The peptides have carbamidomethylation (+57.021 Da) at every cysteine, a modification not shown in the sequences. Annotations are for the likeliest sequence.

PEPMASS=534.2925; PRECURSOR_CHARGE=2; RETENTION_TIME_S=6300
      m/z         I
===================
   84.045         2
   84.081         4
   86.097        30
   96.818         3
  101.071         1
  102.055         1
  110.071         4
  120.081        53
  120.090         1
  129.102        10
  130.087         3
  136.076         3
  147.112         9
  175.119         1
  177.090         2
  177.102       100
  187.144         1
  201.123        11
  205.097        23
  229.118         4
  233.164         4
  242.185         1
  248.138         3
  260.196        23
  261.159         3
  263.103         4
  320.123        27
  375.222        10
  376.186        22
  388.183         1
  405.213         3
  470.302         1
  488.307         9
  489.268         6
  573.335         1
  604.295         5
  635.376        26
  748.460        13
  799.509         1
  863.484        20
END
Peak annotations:
147.112 y1 +K
260.196 y2 +L
375.222 y3 +D
488.307 y4 +L
635.376 y5 +F
748.460 y6 +I
863.484 y7 +D
205.097 b2 +GF
320.123 b3 +D
129.102 y1-H2O
130.087 y1-NH3
242.185 y2-H2O
177.102 a2
201.123 DI-CO internal
229.118 DI internal
233.164 IF-CO internal
261.159 IF internal
263.103 FD internal
376.186 FDI internal
489.268 DIFL internal
84.081 imm. K-NH3
86.097 imm. L/I
120.081 imm. F
Interpretation: GFDIFLDLK (0.99)
Modifications: none | Monoisotopic mass: 1066.5699 Da | Precursor error: +0.5 ppm | Cleavages seen: 7 of 8 | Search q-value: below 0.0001 | Protein match: Orotidine 5'-phosphate decarboxylase (pyrF, P58640) | Taxon: Escherichia coli | Observed mass: 1066.570 Da | Stretches of unproven order: G1-F2

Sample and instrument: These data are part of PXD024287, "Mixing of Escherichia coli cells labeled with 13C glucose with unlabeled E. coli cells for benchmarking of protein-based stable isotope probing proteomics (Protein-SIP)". Biological source: Escherichia coli. The sample: strain: K-12; material: cell pellet; medium: M9 minimal medium with glucose. Proteins were cut into peptides with trypsin. For these measurements the instrument was Q Exactive Plus and fragmentation was done by HCD.